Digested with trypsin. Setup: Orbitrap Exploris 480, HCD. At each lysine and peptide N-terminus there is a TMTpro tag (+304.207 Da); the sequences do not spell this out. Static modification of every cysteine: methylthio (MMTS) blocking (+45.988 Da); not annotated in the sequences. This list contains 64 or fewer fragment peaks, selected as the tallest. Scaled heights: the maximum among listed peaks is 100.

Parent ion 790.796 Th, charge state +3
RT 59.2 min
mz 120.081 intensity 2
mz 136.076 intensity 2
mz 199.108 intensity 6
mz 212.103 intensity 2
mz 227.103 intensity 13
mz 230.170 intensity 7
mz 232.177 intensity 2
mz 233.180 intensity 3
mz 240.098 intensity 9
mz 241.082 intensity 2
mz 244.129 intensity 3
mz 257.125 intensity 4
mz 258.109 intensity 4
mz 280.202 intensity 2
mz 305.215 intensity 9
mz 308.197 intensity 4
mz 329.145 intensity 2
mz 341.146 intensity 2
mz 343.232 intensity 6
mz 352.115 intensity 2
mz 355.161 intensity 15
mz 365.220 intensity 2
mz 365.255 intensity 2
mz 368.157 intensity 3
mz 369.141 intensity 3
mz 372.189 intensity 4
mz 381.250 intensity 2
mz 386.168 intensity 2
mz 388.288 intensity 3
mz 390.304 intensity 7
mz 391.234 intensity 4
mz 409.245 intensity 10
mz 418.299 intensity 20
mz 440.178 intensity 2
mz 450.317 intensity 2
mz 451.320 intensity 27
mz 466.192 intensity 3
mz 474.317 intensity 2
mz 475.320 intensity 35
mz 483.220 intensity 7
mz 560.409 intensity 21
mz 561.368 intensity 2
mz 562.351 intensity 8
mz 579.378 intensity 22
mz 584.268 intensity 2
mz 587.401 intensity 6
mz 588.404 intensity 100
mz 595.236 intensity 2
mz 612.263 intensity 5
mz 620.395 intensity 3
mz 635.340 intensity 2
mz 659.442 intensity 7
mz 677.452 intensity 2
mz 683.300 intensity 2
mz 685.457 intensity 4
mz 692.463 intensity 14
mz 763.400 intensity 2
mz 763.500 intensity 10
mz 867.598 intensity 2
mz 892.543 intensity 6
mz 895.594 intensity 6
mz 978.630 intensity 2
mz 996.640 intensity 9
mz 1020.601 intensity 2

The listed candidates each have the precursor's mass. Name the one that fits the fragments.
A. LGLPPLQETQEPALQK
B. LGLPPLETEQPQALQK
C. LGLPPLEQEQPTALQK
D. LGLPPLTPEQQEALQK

D: LGLPPLTPEQQEALQK.

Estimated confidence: 0.99
Ion assignments: 199.108 = int(TP), 227.103 = int(PE), 240.098 = int(EQ-H2O), 257.125 = int(QQ), 258.109 = int(EQ), 305.215 = cleaved tag, 308.197 = int(LPP), 329.145 = int(QEA), 355.161 = int(PEQ), 365.220 = int(GLPP), 368.157 = int(EQQ-H2O), 386.168 = int(EQQ), 390.304 = a1, 409.245 = int(PPLT), 418.299 = b1, 451.320 = y1, 475.320 = b2, 483.220 = int(PEQQ), 560.409 = a3, 561.368 = y2-H2O, 562.351 = y2-NH3, 579.378 = y2, 588.404 = b3, 612.263 = int(PEQQE), 635.340 = int(PPLTPE), 683.300 = int(PEQQEA), 685.457 = b4, 692.463 = y3, 763.500 = y4, 867.598 = a6, 892.543 = y5, 895.594 = b6, 978.630 = b7-H2O, 996.640 = b7, 1020.601 = y6